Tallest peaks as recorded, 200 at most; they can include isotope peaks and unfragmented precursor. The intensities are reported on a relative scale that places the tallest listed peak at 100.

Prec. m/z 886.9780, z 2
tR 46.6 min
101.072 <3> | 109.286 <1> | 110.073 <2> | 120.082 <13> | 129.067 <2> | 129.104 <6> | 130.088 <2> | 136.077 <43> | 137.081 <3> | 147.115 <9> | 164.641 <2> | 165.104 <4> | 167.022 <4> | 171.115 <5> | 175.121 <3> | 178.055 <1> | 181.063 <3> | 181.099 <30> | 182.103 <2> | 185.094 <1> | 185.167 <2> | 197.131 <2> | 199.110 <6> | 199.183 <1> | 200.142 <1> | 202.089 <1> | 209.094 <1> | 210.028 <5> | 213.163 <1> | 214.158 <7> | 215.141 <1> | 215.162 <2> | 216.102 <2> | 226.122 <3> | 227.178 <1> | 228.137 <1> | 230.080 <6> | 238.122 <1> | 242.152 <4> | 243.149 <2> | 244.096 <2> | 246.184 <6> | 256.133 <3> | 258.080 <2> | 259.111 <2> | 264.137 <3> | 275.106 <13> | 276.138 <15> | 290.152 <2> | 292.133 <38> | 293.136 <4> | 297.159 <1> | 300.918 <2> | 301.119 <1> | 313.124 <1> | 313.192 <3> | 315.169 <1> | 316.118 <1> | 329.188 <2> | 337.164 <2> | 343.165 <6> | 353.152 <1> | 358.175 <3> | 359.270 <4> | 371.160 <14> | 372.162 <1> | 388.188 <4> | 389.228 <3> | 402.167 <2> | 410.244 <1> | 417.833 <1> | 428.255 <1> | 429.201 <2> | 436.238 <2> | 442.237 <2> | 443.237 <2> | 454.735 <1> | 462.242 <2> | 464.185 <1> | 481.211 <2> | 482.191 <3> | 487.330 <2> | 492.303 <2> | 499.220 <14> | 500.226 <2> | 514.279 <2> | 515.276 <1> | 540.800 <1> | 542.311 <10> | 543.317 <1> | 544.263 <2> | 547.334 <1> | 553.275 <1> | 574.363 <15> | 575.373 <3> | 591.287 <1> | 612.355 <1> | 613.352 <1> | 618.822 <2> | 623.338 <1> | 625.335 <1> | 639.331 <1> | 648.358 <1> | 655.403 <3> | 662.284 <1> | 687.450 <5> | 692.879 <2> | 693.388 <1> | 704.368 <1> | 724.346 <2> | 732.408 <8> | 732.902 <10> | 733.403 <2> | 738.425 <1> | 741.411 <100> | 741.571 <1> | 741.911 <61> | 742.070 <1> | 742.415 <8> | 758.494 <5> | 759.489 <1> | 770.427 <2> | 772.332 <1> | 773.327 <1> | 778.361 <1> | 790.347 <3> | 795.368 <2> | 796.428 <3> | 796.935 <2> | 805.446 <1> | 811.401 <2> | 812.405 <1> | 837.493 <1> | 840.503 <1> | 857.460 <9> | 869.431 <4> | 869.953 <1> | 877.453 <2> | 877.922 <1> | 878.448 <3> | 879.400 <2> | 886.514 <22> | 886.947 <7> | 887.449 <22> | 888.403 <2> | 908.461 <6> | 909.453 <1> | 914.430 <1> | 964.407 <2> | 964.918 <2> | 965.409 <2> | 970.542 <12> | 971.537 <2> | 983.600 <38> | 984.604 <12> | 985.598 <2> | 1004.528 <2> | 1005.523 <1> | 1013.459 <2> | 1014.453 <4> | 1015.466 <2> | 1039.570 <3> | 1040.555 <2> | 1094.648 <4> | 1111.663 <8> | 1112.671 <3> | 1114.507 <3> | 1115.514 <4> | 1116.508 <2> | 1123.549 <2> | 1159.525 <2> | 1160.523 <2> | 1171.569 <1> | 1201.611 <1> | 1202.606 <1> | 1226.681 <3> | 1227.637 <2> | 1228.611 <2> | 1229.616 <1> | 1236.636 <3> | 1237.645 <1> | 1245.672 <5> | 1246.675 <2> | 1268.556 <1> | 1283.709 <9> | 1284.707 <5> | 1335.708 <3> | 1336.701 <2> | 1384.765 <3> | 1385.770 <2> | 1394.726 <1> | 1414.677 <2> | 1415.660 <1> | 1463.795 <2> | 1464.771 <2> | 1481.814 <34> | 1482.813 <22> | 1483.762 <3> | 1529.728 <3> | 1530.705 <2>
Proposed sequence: YQPTGDQPQAISQLVK
Certainty: secure
PTMs: none | Formula: C78H125N21O26 | Monoisotopic mass: 1771.9105 Da | Mass error: +17.5 ppm | Explained intensity: 63% | Bonds covered: 13 of 15 | Measured neutral mass: 1771.941 Da | Residues the ladder does not order: P8-A10
Peak identities: 147.12 y1 | 246.18 y2 | 359.27 y3 | 487.33 y4 | 574.36 y5 | 687.45 y6 | 983.60 y9 | 492.30 y9^2 | 1111.66 y10 | 1226.68 y11 | 1283.71 y12 | 1384.77 y13 | 692.88 y13^2 | 1481.81 y14 | 741.41 y14^2 | 805.45 y15^2 | 292.13 b2 | 662.28 b6 | 790.35 b7 | 1414.68 b13 | 129.10 y1-18 | 130.09 y1-17 | 547.33 y10-18^2 | 1463.80 y14-18 | 732.41 y14-18^2 | 732.90 y14-17^2 | 796.43 y15-18^2 | 275.11 b2-17 | 772.33 b7-18 | 264.14 a2 | 171.12 internal-PT-28 | 181.10 internal-PT-18 | 185.17 internal-LV-28 | 199.11 internal-PT | 213.16 internal-LV | 214.16 internal-QL-28 | 216.10 internal-SQ | 226.12 internal-QP | 238.12 internal-PTG-18 | 242.15 internal-QL | 244.10 internal-DQ | 256.13 internal-PTG | 297.16 internal-PQA | 301.12 internal-GDQ | 313.19 internal-QAI | 329.19 internal-ISQ | 371.16 internal-PTGD | 402.17 internal-TGDQ | 410.24 internal-PQAI | 428.26 internal-SQLV | 499.22 internal-PTGDQ | 625.34 internal-PQAISQ | 101.07 imm(Q) | 136.08 imm(Y) | 137.08 imm(Y)+i | 182.10 internal-PT-18+i | 215.16 internal-QL-28+i | 293.14 b2+i | 372.16 internal-PTGD+i | 500.23 internal-PTGDQ+i | 733.40 y14-17^2+i | 741.91 y14^2+i | 742.42 y14^2+2i | 796.94 y15-18^2+i | 984.60 y9+i | 1112.67 y10+i | 1284.71 y12+i | 1385.77 y13+i | 1482.81 y14+i

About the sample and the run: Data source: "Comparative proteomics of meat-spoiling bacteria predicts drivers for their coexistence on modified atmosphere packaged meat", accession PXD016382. Recorded for this sample: material: bacterial cells; medium: meat simulation medium; time: exponential growth phase. Protease: trypsin. Instrument: Q Exactive HF-X, HCD.